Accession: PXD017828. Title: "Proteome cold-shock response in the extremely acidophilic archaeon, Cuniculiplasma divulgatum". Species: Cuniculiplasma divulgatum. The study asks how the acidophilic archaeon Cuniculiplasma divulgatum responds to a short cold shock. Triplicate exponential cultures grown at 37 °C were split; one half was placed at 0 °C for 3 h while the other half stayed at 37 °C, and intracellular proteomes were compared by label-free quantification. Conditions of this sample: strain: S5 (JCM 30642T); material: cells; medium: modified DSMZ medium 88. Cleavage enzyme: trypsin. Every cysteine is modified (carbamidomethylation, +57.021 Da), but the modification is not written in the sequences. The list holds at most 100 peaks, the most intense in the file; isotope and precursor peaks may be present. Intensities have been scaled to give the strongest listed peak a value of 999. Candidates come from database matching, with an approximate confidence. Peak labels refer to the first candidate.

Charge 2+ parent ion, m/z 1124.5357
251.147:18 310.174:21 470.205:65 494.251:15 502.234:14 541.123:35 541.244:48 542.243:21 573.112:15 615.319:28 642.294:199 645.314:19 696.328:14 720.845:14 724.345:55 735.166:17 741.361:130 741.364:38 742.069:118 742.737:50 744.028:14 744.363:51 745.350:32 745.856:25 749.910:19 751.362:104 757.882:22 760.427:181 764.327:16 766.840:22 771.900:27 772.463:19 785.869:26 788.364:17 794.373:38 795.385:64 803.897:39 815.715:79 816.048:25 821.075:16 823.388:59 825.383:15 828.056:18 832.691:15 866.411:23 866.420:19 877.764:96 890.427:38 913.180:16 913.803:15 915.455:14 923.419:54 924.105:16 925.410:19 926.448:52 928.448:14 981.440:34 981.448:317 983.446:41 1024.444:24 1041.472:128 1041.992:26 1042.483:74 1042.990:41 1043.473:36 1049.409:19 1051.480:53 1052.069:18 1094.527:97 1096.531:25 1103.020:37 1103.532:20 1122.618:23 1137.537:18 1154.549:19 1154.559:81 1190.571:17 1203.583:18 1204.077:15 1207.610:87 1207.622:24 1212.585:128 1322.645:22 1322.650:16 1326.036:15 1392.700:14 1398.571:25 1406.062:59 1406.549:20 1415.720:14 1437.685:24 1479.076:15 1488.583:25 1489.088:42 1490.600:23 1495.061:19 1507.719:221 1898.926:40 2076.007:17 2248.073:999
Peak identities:
mz,ion
251.15,b_2
310.17,y_2
470.21,y_3
494.25,b_4
541.24,y_4
542.24,y_4 isotope
642.29,y_5
724.35,b_6
741.36,y_6
745.35,b_14-H2O^2
745.86,b_14-H2O^2 isotope
794.37,y_7-H2O
795.39,b_7
803.90,b_15^2
866.41,b_8
926.45,y_8
981.44,b_9
1024.44,y_9-NH3
1041.47,y_9
1042.48,y_9 isotope
1051.48,b_19^2
1094.53,b_10
1137.54,y_10-NH3
1154.55,y_10
1207.61,b_11
1322.65,b_12
1507.72,b_14
2248.07,prec
Candidate: HIGWTEAADILDNAVTACYK
ID confidence: 99%
Modified residues: only the fixed ones | Theoretical neutral mass: 2247.0630 Da | Share of listed intensity explained: 50% | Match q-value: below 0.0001 | Measured neutral mass: 2247.057 Da | Order taken from the database: H1-I2, G3-W4, T5-E6, N13-A14